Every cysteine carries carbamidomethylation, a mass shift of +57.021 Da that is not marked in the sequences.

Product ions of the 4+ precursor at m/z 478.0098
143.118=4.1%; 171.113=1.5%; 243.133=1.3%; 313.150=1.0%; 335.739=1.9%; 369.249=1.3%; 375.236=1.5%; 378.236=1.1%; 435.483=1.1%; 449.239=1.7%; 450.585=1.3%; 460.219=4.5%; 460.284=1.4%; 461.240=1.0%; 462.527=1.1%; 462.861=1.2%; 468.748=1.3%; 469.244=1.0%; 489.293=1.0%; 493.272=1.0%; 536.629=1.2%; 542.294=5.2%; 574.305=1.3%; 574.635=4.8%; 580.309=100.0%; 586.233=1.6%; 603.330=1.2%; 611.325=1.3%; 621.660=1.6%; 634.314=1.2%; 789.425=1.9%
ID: GINFQKDELDGLKRIY
Confidence: 0.90
Modifications: none
Chemical formula: C86H137N23O26
Observed mass: 1908.010 Da
What each peak is:
m/z 143.12: a_2
m/z 171.11: b_2
m/z 243.13: EL internal
m/z 375.24: y_6^2
m/z 435.48: y_14^4
m/z 450.59: y_11^3
m/z 489.29: y_8^2
m/z 493.27: y_12^3
m/z 542.29: y_13^3
m/z 580.31: y_14^3
m/z 611.33: y_10^2

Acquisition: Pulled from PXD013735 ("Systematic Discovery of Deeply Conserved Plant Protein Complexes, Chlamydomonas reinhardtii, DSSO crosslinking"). The analysed material came from Chlamydomonas reinhardtii. Native lysate fractionated on BioSep SEC-s-4000; fractions crosslinked with 0.5 mM DSSO for 1 h, ultrafiltered, reduced/alkylated, digested with trypsin or chymotrypsin, C18 desalted; Orbitrap Fusion Lumos, 135 min data-dependent MS2 (CID) and MS3 (HCD) crosslink method. Sample conditions: run type: fraction series; strain: UTEX 90; material: whole-cell native extract; treatment: DSSO crosslinking (0.5 mM, 1 hour); extract: size exclusion chromatography fraction of native extract; fraction: SEC fraction 6. Proteins were proteolysed with chymotrypsin. Peptides were fragmented with CID and the spectra were recorded on Orbitrap Fusion Lumos.